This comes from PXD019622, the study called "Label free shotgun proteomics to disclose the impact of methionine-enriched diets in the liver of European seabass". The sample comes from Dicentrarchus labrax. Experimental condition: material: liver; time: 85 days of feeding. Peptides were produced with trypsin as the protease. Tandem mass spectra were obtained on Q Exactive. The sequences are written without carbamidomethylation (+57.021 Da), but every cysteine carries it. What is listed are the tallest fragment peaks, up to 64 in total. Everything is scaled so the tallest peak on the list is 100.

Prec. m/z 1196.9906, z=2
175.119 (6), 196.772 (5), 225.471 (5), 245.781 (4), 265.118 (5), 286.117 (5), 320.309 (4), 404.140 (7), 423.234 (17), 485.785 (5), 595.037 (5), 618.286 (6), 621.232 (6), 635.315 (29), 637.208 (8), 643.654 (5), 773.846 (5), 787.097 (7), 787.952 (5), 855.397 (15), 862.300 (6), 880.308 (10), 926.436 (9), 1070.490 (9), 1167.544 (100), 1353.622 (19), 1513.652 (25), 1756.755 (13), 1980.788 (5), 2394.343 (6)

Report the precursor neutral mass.
M = (m/z − 1.00728) × 2 = 2391.967 Da.

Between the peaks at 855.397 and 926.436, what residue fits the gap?
With a residue mass of 71.037, alanine (A) matches the gap of 71.039.

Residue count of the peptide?
21 residues.

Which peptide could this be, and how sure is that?
DGGDYEGWCWPGSAGYPDFTR (90%)

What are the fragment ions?
175.119 is y(1), 404.140 is GWC internal, 423.234 is y(3), 618.286 is y(5)-NH3, 635.315 is y(5), 637.208 is b(6), 855.397 is y(7), 862.300 is b(8)-H2O, 880.308 is b(8), 926.436 is y(8), 1070.490 is y(10), 1167.544 is y(11), 1353.622 is y(12), 1513.652 is y(13), 1756.755 is y(15)

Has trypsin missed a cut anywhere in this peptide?
There are none.

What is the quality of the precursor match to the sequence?
The calculated m/z is 1196.9818, so the error is +7.3 ppm.

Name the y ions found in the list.
y1, y3, y5, y7, y8, y10, y11, y12, y13 and y15.